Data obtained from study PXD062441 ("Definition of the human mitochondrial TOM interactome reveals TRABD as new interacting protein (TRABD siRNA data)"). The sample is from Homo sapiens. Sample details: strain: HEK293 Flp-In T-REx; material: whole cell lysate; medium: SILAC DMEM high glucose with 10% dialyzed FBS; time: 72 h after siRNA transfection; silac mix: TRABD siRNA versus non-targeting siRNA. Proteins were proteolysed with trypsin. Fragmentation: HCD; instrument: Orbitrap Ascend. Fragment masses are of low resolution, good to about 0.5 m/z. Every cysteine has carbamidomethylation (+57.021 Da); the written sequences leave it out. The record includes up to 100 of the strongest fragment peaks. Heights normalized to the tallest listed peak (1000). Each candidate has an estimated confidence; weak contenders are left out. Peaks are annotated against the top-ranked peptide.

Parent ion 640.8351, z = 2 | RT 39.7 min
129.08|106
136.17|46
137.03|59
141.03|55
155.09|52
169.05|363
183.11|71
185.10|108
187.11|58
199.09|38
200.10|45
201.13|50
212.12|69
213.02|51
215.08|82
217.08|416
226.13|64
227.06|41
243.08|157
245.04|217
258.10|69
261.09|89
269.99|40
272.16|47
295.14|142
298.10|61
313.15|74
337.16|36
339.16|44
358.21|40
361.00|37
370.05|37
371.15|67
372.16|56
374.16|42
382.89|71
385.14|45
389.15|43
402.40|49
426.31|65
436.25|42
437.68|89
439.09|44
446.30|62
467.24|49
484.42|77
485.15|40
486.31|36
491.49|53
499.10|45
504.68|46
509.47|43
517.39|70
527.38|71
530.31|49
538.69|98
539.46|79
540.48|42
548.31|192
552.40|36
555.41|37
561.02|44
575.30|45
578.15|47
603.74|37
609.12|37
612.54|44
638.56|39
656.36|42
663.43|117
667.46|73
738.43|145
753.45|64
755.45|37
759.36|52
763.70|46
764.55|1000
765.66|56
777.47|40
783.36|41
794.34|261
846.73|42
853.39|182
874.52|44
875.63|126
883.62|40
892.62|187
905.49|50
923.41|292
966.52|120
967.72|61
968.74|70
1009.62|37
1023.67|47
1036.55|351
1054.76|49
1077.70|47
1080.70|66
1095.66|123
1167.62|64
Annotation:
y6 764.55
y7 892.62
y7-NH3 875.63
b9-NH3 966.52
y1 185.10
y5 667.46
b2-H2O 183.11
b5 517.39
b3 258.10
b4-H2O 371.15
y9 1080.70
y3 426.31
b9-NH3 13C 967.72
y6 13C 765.66
b2 201.13
y8 1023.67
b4 389.15
Possible peptides:
1. EAGMQPQLQIR[Label:13C(6)15N(4)] - 99%
Modifications: a heavy SILAC label on R11
Calculated monoisotopic mass: 1279.6582 Da
Precursor mass error: -2.0 ppm
Matched intensity: 26%
Backbone bonds with an ion: 7 of 10
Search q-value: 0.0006
Taxon: Homo sapiens
Stretches of unproven order: E1-A2, Q7-L8, Q9-I10